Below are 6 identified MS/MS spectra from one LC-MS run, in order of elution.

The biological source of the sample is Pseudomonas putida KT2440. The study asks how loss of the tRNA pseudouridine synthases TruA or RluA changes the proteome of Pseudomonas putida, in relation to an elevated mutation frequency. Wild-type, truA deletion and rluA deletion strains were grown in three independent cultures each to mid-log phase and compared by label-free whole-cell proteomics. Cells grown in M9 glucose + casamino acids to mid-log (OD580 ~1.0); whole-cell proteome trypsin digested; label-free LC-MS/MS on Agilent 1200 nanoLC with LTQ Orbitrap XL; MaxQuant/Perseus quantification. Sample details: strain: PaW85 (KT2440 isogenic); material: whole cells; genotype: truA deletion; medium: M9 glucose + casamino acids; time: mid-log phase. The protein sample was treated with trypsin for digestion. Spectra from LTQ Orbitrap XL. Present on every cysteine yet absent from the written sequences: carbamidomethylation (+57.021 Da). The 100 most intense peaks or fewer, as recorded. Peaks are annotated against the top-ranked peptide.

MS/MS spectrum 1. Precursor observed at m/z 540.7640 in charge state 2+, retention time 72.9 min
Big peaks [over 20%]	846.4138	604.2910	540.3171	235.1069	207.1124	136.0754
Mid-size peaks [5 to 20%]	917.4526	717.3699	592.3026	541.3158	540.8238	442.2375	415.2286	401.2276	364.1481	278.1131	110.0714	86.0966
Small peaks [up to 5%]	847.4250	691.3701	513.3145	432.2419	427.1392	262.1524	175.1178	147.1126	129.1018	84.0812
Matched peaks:
- 84.0812: immonium K-NH3
- 86.0966: immonium L/I
- 129.1018: y1-H2O
- 136.0754: immonium Y
- 147.1126: y1
- 207.1124: a2
- 235.1069: b2
- 364.1481: b3
- 432.2419: y4
- 604.2910: y6
- 717.3699: y7
- 846.4138: y8
- 917.4526: y9
Sequence: YAELGDEGVK (very strong)

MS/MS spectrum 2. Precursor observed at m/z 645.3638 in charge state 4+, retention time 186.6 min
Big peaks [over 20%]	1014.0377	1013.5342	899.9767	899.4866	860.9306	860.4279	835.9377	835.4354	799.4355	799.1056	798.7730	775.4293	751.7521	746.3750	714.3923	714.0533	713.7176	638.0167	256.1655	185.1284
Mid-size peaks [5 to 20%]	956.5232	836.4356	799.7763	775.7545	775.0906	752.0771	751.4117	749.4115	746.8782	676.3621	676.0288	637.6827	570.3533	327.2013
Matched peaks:
- 185.1284: b2
- 256.1655: b3
- 327.2013: b4
- 570.3533: y10(2+)
- 637.6827: y17(3+)
- 676.0288: y18(3+)
- 676.3621: y18(3+) iso1
- 713.7176: y19(3+)
- 714.0533: y19(3+) iso1
- 714.3923: y19(3+) iso2
- 749.4115: y13(2+)
- 751.4117: y20(3+)
- 751.7521: y20(3+) iso1
- 775.0906: y21(3+)
- 775.4293: y21(3+) iso1
- 798.7730: y22(3+)
- 799.1056: y22(3+) iso1
- 799.4355: y22(3+) iso2
- 799.7763: y22(3+) iso3
- 835.4354: y15(2+)
- 835.9377: y15(2+) iso1
- 836.4356: y15(2+) iso2
- 899.4866: y16(2+)
- 1013.5342: y18(2+)
- 1014.0377: y18(2+) iso1
Sequence: ALAAIIDLKGDNEDQNVGIALLRR (strong)

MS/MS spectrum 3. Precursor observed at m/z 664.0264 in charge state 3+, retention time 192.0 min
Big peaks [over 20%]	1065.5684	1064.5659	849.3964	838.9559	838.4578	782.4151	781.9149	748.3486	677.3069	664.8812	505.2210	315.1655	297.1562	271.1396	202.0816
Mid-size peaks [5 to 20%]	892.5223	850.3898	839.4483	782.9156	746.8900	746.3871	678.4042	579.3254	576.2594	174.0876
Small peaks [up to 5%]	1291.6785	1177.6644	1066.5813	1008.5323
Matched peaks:
- 174.0876: a2
- 202.0816: b2
- 297.1562: b3-H2O
- 315.1655: b3
- 579.3254: y4
- 678.4042: y5
- 746.3871: y13(2+)
- 746.8900: y13(2+) iso1
- 781.9149: y14(2+)
- 782.4151: y14(2+) iso1
- 782.9156: y14(2+) iso2
- 838.4578: y15(2+)
- 838.9559: y15(2+) iso1
- 892.5223: y7
- 1064.5659: y9
- 1065.5684: y9 iso1
- 1177.6644: y10
- 1291.6785: y11
Sequence: NSLLAAENIGDTIVEFRK (very strong)
Probable second peptide in the scan: AAQLAELEVTITATAGDEGK [z=3] - b3 271.1396, y5 505.2210, y6 576.2594, y7 677.3069, y8 748.3486, y9 849.3964

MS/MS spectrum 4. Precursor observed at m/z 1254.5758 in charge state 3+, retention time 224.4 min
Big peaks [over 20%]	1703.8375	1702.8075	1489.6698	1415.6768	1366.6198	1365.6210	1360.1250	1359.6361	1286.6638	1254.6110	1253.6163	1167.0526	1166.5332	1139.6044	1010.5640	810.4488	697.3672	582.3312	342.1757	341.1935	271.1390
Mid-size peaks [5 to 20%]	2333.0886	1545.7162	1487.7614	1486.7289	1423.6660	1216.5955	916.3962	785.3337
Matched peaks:
- 271.1390: b3
- 341.1935: y3
- 342.1757: b4
- 582.3312: y5
- 697.3672: y6
- 785.3337: b8
- 810.4488: y7
- 916.3962: b9
- 1010.5640: y9
- 1139.6044: y10
- 1166.5332: y22(2+)
- 1286.6638: y11
- 1359.6361: y26(2+)
- 1423.6660: y27(2+)
- 1486.7289: y13
- 1702.8075: y15
Sequence: AQAAADEQMQGETVSGAGDEITDAEFESLLDQLHGK (strong)

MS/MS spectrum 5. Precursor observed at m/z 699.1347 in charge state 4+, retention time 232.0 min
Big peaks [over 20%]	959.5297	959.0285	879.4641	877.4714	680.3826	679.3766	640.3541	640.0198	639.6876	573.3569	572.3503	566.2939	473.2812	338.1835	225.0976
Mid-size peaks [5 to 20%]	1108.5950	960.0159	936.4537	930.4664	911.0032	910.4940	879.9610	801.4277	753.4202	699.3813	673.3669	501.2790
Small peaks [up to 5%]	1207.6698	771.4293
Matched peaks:
- 225.0976: b2
- 338.1835: b3
- 566.2939: b5
- 639.6876: y19(3+)
- 640.0198: y19(3+) iso1
- 640.3541: y19(3+) iso2
- 673.3669: y20(3+)
- 679.3766: b6
- 680.3826: b6 iso1
- 753.4202: y14(2+)
- 801.4277: y7
- 877.4714: b8
- 910.4940: y18(2+)
- 911.0032: y18(2+) iso1
- 959.0285: y19(2+)
- 959.5297: y19(2+) iso1
- 1108.5950: y10
- 1207.6698: y11
Sequence: SHIIDLPTPGSAVAQVVGHISPEDLLK (strong)

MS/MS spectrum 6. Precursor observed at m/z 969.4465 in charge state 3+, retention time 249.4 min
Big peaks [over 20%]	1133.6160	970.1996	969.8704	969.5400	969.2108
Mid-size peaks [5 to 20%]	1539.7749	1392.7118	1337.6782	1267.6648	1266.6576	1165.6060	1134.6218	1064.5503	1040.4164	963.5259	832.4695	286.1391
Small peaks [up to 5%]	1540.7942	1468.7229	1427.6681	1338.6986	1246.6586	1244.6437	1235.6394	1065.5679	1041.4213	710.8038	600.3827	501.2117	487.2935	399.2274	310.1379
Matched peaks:
- 487.2935: y4
- 600.3827: y5
- 710.8038: b13-H2O(2+)
- 832.4695: y7
- 963.5259: y8
- 1040.4164: b9
- 1041.4213: b9 iso1
- 1064.5503: y9
- 1165.6060: y10
- 1266.6576: y11
- 1267.6648: y11 iso1
- 1337.6782: y12
- 1468.7229: y13
- 1539.7749: y14
Sequence: MNDHNNSINPETAMATTTMTMIQALR (strong)